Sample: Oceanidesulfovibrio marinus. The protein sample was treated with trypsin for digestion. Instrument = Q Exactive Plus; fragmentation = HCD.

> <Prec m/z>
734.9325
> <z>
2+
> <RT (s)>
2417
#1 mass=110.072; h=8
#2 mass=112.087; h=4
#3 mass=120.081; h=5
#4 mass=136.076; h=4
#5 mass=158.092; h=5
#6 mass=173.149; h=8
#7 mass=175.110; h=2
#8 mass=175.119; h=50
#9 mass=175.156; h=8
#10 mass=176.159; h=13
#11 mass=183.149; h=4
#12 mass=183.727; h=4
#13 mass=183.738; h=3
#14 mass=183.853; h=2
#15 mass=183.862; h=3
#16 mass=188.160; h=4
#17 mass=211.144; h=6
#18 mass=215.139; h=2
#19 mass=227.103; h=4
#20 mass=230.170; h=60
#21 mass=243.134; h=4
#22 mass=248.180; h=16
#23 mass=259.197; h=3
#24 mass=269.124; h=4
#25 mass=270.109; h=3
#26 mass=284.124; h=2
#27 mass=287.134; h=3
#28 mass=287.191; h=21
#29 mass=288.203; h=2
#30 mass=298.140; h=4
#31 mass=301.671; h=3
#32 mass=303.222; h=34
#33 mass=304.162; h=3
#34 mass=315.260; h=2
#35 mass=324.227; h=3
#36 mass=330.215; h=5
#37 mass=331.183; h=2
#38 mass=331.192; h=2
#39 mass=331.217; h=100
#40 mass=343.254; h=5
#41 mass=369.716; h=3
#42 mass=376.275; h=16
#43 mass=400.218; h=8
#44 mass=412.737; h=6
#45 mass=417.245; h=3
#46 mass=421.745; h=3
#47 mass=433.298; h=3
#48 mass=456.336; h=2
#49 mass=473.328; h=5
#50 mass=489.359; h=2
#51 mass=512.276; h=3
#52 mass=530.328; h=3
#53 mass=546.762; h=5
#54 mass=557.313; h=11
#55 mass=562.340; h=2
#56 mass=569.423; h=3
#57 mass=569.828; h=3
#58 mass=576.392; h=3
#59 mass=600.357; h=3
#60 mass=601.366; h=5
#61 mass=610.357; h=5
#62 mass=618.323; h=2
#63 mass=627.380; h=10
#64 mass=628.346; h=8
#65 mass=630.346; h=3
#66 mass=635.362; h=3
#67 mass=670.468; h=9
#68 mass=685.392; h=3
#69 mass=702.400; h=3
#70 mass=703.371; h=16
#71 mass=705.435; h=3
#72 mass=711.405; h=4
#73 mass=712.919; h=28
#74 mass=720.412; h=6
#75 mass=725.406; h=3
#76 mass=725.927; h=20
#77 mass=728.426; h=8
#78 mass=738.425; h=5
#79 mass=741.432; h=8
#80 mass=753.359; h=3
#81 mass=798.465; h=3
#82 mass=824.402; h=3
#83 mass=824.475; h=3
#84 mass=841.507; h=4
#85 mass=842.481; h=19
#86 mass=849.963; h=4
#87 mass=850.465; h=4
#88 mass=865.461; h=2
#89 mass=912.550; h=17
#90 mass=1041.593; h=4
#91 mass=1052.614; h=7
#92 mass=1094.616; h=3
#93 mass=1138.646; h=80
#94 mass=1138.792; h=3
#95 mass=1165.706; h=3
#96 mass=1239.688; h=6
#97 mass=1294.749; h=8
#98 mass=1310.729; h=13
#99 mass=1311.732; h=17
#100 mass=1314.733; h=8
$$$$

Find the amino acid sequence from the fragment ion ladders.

The precursor sits at m/z 734.9325 with charge 2+, so the neutral mass is 1467.850 Da.

The y-ion series, read from the C-terminus, with a start of 19.018 (water plus a proton):
y1 175.119: +156.101 = R
y2 304.162: +129.043 = E
y3 417.245: +113.083 = L/I
y4 530.328: +113.083 = L/I
y5 627.380: +97.052 = P
y6 728.426: +101.046 = T
y7 841.507: +113.081 = L/I
y8 912.550: +71.043 = A
y9 1041.593: +129.043 = E
y10 1138.646: +97.053 = P
Subtracting the last y ion from MH+: 330.21 = T with the terminal +229.16

b ladder, read from the N-terminal end, beginning with a proton (1.007):
b1 331.217: +330.210 = T with the terminal +229.16
b3 557.313: +226.096 = a gap that fits E + P (order open)
b4 628.346: +71.033 = A
b5 741.432: +113.086 = L/I
b6 842.481: +101.049 = T
b8 1052.614: +210.133 = a gap that fits L/I + P (order open)
b9 1165.706: +113.092 = L/I
b10 1294.749: +129.043 = E
From the last b ion to the whole peptide (MH+, less water): 156.10 = R

So the match is (tmt)-TPEALTPILER, and its mass works out to 1467.850 Da. Telling L from I takes more than these masses.

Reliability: 99%
Matched peaks:
- immonium R-NH3, 112.087
- y1-NH3, 158.092
- y1, 175.119
- int(PI-CO), 183.149
- int(PI), 211.144
- int(LT), 215.139
- int(PE), 227.103
- intact tag, 230.170
- int(LE), 243.134
- y2-NH3, 287.134
- int(PEA), 298.140
- a1, 303.222
- y2, 304.162
- int(PIL), 324.227
- b1, 331.217
- y3-NH3, 400.218
- y3, 417.245
- y4, 530.328
- b3, 557.313
- y10 2+, 569.828
- a4, 600.357
- y5-NH3, 610.357
- y5, 627.380
- b4, 628.346
- y6-NH3, 711.405
- precursor-H2O 2+, 725.927
- y6, 728.426
- b5, 741.432
- b6-H2O, 824.475
- y7, 841.507
- b6, 842.481
- y8, 912.550
- y9, 1041.593
- b8, 1052.614
- y10, 1138.646
- b9, 1165.706
- b10, 1294.749